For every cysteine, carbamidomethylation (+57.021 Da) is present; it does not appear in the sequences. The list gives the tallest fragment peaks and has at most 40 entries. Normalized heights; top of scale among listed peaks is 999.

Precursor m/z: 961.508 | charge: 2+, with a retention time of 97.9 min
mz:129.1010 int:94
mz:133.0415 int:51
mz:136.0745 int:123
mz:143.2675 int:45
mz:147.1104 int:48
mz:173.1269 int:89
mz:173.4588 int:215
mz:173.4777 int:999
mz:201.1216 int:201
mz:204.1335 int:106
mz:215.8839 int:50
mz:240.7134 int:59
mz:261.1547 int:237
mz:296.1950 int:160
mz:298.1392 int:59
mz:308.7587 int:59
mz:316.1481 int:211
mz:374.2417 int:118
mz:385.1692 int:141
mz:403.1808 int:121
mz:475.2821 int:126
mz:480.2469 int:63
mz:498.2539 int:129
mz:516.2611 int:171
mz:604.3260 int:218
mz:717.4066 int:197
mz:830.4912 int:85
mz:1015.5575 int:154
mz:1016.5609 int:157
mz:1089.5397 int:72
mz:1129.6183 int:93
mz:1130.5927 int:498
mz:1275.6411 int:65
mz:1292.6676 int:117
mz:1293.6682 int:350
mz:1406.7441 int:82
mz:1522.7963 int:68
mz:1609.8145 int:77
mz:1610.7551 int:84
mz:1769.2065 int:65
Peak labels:
- y1 +K, 147.1104
- y2 +G, 204.1335
- y3 +G, 261.1547
- y4 +L, 374.2417
- y5 +T, 475.2821
- y6 +E, 604.3260
- y7 +L, 717.4066
- y8 +L, 830.4912
- y10 +GQ, 1015.5575
- y11 +N[+0.9840], 1130.5927
- y12 +Y, 1293.6682
- y13 +L, 1406.7441
- b2 +LS, 201.1216
- b5 +LSD, 516.2611
- y1-H2O, 129.1010
- y12-H2O, 1275.6411
- b3-H2O, 296.1950
- b5-H2O, 498.2539
- a2, 173.1269
- int LSD-H2O, 298.1392
- int LSD, 316.1481
- int SLSD, 403.1808
- immonium Y, 136.0745
- y10 iso1, 1016.5609
Putative IDs:
- LSLSDLYN[+0.9840]GQLLETLGGK (95%)
Calculated mass: 1921.0044 Da; Measured neutral mass: 1921.001 Da; Order taken from the database: L1-S2, L3-D5, G9-Q10

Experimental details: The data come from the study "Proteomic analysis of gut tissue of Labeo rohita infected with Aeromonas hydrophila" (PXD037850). The sample under study is from Labeo rohita. The sample: material: intestine tissue; treatment: vehicle (PBS injection); time: 48 hours post infection. Digestion enzyme: trypsin. Fragmentation by HCD; spectra measured on Orbitrap Fusion.